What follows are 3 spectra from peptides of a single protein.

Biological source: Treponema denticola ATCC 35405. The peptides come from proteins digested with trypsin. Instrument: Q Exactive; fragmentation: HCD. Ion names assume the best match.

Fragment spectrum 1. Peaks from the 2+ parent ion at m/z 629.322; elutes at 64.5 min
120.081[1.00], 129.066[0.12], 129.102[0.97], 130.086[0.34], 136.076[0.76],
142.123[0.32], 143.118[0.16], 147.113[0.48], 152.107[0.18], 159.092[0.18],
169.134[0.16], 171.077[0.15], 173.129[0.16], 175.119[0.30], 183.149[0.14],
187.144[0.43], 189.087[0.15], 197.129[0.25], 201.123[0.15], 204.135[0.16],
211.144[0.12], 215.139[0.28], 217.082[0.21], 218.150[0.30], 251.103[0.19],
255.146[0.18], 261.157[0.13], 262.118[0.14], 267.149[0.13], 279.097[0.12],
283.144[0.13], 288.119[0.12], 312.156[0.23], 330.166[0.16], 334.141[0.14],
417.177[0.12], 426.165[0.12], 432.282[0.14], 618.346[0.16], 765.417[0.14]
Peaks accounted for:
y(1) +K	147.113
y(2) +A	218.150
y(4) +TI	432.282
y(6) +AD	618.346
y(7) +F	765.417
b(2) +LT	215.139
b(3) +D	330.166
y(1)-H2O	129.102
y(1)-NH3	130.086
y(2)-NH3	201.123
b(2)-H2O	197.129
b(3)-H2O	312.156
a(2)	187.144
internal TD-CO	189.087
internal TD	217.082
internal DY-CO	251.103
internal DY	279.097
internal ADT	288.119
internal FAD	334.141
internal DYF	426.165
immonium F	120.081
immonium Y	136.076
First choice: LTDYFADTIAK
Estimated probability: 0.99

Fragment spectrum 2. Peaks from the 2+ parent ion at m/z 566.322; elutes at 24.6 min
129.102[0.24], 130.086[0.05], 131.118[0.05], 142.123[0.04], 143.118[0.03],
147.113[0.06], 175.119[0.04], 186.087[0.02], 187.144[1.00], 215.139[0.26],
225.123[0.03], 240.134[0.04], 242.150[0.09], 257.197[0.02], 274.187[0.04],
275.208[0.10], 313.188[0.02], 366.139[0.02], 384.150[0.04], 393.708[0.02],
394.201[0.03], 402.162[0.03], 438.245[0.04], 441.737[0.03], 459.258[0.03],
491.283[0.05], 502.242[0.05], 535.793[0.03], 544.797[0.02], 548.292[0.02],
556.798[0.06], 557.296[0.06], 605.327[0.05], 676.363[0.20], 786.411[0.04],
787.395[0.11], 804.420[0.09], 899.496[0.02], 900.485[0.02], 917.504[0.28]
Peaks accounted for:
y(1) +K	147.113
y(2) +K	275.208
y(4) +SE	491.283
y(5) +N	605.327
y(6) +A	676.363
y(7) +Q	804.420
y(8) +L	917.504
y(8)(2+)	459.258
b(2) +TI	215.139
y(1)-H2O	129.102
y(1)-NH3	130.086
y(2)-H2O	257.197
y(7)-H2O	786.411
y(7)-NH3	787.395
y(7)-H2O(2+)	393.708
y(7)-NH3(2+)	394.201
y(8)-H2O	899.496
y(8)-NH3	900.485
a(2)	187.144
internal AN	186.087
internal LQ	242.150
internal LQA	313.188
internal ANSE	402.162
First choice: TILQANSEKK
Estimated probability: 0.99

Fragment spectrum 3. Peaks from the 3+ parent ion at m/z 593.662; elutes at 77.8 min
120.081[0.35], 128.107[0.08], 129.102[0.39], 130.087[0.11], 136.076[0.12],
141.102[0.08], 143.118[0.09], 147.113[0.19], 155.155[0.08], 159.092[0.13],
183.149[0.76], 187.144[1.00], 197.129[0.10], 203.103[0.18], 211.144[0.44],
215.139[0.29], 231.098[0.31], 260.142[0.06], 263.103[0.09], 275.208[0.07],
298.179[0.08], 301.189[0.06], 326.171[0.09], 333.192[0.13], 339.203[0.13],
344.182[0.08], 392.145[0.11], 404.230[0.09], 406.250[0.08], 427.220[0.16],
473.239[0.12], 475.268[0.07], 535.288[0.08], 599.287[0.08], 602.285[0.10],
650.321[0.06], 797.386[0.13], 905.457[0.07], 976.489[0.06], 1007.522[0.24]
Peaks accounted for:
y(1) +K	147.113
y(2) +K	275.208
y(3) +M	406.250
y(4) +E	535.288
y(5) +D	650.321
y(6) +F	797.386
y(8) +PL	1007.522
b(2) +TL	215.139
y(1)-H2O	129.102
y(1)-NH3	130.087
b(2)-H2O	197.129
b(3)-H2O	298.179
b(4)-H2O	427.220
a(2)	187.144
internal LP-CO	183.149
internal TE-CO	203.103
internal LP	211.144
internal TE	231.098
internal MK	260.142
internal FD	263.103
internal LTE-H2O	326.171
internal LTE	344.182
internal FDE	392.145
internal PLFD	473.239
internal PLFDE	602.285
immonium F	120.081
First choice: TLTELTLPLFDEMKK
Estimated probability: 0.99

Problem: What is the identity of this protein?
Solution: Methyl-accepting chemotaxis protein (TDE_0072, Q73RL6).

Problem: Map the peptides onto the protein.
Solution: TLTELTLPLFDEMKK (103-117), TILQANSEKK (153-162), LTDYFADTIAK (363-373).

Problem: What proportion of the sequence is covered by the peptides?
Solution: 36/712 residues (5%).